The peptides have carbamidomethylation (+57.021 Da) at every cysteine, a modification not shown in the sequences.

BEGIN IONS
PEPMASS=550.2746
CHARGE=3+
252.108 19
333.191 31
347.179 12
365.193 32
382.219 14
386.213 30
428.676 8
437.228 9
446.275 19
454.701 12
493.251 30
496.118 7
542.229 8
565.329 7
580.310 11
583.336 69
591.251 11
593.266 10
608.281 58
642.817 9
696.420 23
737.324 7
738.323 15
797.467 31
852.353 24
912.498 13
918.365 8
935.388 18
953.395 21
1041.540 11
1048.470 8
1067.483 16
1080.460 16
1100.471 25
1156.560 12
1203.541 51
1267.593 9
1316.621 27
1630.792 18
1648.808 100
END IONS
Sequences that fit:
1. HNIQDEDTIHIWK	firm, 99%
Share of listed intensity explained: 78%
Backbone bonds with an ion: 10 of 12
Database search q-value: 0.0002
Source protein: Plexin-B2 (PLXNB2, O15031)
Residues: 1668-1680
Measured neutral mass: 1647.802 Da
Stretches of unproven order: H1-N2, W12-K13
Explained peaks:
| m/z | ion |
|---|---|
| 252.108 | b2 |
| 333.191 | y2 |
| 347.179 | b3-H2O |
| 365.193 | b3 |
| 437.228 | internal HIW |
| 446.275 | y3 |
| 493.251 | b4 |
| 565.329 | y4-H2O |
| 583.336 | y4 |
| 591.251 | b5-NH3 |
| 593.266 | b10-H2O++ |
| 608.281 | b5 |
| 642.817 | y10++ |
| 696.420 | y5 |
| 737.324 | b6 |
| 797.467 | y6 |
| 852.353 | b7 |
| 912.498 | y7 |
| 935.388 | b8-H2O |
| 953.395 | b8 |
| 1041.540 | y8 |
| 1048.470 | b9-H2O |
| 1156.560 | y9 |
| 1203.541 | b10 |
| 1267.593 | y10-NH3 |
| 1316.621 | b11 |
| 1648.808 | p |

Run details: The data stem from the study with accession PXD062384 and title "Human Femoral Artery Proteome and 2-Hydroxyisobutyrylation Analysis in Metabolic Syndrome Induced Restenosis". The biological source of the sample is Homo sapiens. The proteins had been digested by trypsin. Spectra from timsTOF Pro. Fragments with a clear isotope pattern were recalculated as singly charged ions.